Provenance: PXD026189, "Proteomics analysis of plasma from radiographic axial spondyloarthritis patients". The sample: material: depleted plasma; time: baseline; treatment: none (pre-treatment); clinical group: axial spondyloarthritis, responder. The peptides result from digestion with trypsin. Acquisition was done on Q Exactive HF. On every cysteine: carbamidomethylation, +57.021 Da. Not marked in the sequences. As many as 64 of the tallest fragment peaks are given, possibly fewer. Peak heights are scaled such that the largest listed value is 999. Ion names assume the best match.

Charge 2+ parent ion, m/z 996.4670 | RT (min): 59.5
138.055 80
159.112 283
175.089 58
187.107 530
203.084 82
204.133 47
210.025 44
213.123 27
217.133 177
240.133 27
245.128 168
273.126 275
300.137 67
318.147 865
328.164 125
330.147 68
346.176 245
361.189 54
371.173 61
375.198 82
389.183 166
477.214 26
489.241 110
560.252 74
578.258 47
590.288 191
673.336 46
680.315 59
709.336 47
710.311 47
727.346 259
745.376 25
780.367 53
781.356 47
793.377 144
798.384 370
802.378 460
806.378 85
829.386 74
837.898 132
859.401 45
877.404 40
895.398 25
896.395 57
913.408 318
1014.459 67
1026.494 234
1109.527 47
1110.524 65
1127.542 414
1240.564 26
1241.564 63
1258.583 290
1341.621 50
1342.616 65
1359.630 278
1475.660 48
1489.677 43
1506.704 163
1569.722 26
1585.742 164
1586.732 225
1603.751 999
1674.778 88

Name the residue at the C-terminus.
Lysine (K)

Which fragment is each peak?
204.133,y2
375.198,y4
489.241,y5
590.288,y6
727.346,y7
798.384,y8
913.408,y9
1026.494,y10
1127.542,y11
1258.583,y12
1359.630,y13
680.315,y13 2+
1506.704,y14
1603.751,y15
802.378,y15 2+
187.107,b2
318.147,b3
389.183,b4
709.336,y7-H2O
780.367,y8-H2O
781.356,y8-NH3
895.398,y9-H2O
1109.527,y11-H2O
1110.524,y11-NH3
1240.564,y12-H2O
1241.564,y12-NH3
1341.621,y13-H2O
1489.677,y14-NH3
1585.742,y15-H2O
1586.732,y15-NH3
793.377,y15-H2O 2+
300.137,b3-H2O
371.173,b4-H2O
159.112,a2
361.189,a4
175.089,int. MA-CO
203.084,int. MA
217.133,int. PF-CO
245.128,int. PF
328.164,int. PFT-H2O
346.176,int. PFT
477.214,int. PFTM
1342.616,y13-H2O isotope

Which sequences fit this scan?
SVMAPFTMTIDAHTNGNGK, 99%

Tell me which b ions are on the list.
b2, b3 and b4.

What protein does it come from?
Apolipoprotein B-100 (APOB, P04114), residues 1898 to 1916.